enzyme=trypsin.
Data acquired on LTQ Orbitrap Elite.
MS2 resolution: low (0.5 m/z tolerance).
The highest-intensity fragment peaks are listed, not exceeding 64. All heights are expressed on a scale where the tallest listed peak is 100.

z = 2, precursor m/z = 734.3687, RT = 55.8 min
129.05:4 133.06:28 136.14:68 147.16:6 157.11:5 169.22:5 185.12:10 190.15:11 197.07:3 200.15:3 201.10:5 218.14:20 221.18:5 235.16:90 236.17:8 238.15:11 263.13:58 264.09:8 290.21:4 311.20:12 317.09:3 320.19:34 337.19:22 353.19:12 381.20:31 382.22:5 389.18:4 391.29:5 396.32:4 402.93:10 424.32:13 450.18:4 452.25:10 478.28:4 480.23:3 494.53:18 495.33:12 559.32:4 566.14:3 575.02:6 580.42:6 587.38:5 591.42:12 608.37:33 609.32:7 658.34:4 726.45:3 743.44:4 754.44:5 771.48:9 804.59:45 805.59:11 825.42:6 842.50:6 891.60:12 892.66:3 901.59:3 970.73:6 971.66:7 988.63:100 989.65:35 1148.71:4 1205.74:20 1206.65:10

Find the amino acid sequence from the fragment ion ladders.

The precursor appears at m/z 734.3687 with charge 2+; its neutral mass is 1466.723 Da.

y series, reading in from the C-terminus, initial value water plus a proton (19.018):
y1 147.16: +128.14 = K/Q
y2 218.14: +70.98 = A
y3 381.20: +163.06 = Y
y4 494.53: +113.33 = L/I
y5 608.37: +113.84 = N
y7 804.59: +196.22 = tentatively P + V, order unknown
y8 891.60: +87.01 = S
y9 988.63: +97.03 = P
y10 1148.71: +160.08 = C(+57.02)
y11 1205.74: +57.03 = G
Intact peptide (MH+) less the final y ion: 261.99 = tentatively D + F, or D + M(+15.99), or M + M, or V + Y, order unknown

b series, N-terminal residue first, counted from a proton (1.007):
b2 263.13: +262.12 = tentatively D + F, or D + M(+15.99), or M + M, or V + Y, order unknown
b3 320.19: +57.06 = G
b4 480.23: +160.04 = C(+57.02)

Partial sequence: <gap 262.12>GC(+57.02)PS<gap 196.22>NLYA(K/Q). Any L could be I.

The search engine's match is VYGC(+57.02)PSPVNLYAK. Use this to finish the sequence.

262.12 = VY (calculated 262.132)
196.22 = PV (calculated 196.121)
Its calculated mass is 1466.723 Da, and the precursor gives 1466.723.

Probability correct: 99%
Fragment assignments:
129.05: y1-H2O
136.14: imm(Y)
147.16: y1
200.15: y2-H2O
201.10: y2-NH3
218.14: y2
235.16: a2
263.13: b2
320.19: b3
381.20: y3
382.22: y3 isotope
402.93: y7(2+)
452.25: a4
480.23: b4
494.53: y4
559.32: b5-H2O
575.02: y10(2+)
591.42: y5-NH3
608.37: y5
609.32: y5 isotope
743.44: b7-H2O
804.59: y7
805.59: y7 isotope
842.50: b8-H2O
891.60: y8
892.66: y8 isotope
970.73: y9-H2O
971.66: y9-NH3
988.63: y9
989.65: y9 isotope
1148.71: y10
1205.74: y11
1206.65: y11 isotope